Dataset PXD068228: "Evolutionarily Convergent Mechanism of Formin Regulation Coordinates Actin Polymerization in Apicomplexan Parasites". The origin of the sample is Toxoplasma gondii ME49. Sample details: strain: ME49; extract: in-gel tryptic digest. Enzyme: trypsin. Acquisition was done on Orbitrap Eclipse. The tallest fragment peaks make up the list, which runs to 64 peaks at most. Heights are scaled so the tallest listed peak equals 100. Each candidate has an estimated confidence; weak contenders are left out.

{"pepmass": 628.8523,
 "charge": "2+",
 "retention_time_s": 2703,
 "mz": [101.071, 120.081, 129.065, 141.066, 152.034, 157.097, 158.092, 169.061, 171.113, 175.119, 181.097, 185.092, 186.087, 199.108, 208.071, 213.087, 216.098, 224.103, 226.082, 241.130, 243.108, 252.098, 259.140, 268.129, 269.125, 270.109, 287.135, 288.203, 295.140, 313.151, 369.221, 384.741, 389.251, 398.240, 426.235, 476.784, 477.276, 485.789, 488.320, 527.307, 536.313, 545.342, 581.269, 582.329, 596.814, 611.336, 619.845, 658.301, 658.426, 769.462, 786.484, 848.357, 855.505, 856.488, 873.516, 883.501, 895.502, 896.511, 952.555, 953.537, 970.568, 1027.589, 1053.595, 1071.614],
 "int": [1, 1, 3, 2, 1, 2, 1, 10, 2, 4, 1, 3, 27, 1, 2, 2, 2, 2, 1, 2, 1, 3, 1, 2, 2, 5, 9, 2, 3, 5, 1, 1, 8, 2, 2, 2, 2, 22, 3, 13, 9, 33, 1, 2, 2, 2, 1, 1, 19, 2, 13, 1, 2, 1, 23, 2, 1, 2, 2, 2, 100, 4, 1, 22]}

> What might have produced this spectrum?
  GQTPSQIGVTLR (confidence 99%)

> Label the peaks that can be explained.
ion	m/z
imm. Q	101.071
GV internal	157.097
a2	158.092
b2-NH3	169.061
IG internal	171.113
y1	175.119
TP-H2O internal	181.097
PS internal	185.092
b2	186.087
TP internal	199.108
SQ internal	216.098
a3	259.140
b3-H2O	269.125
b3-NH3	270.109
b3	287.135
y2	288.203
PSQ-H2O internal	295.140
PSQ internal	313.151
y7-H2O²⁺	384.741
y3	389.251
QIGV internal	398.240
PSQI internal	426.235
y9-H2O²⁺	476.784
y9-NH3²⁺	477.276
y9²⁺	485.789
y4	488.320
y10-H2O²⁺	527.307
y10²⁺	536.313
y5	545.342
b6-H2O	581.269
PSQIGV internal	582.329
prec-H2O²⁺	619.845
y6	658.426
y7-NH3	769.462
y7	786.484
y8-H2O	855.505
y8-NH3	856.488
y8	873.516
y9-H2O	952.555
y9-NH3	953.537
y9	970.568
y10	1071.614

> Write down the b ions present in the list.
b2 and b3.

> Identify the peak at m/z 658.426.
At m/z 658.426: y6, corresponding to the last 6 residues (IGVTLR), charge 1+.

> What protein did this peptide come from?
Ribosomal protein RPS13 (RPS13, A0A125YSG4), residues 44 to 55.

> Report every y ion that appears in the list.
y1, y2, y3, y4, y5, y6, y7, y8, y9 and y10.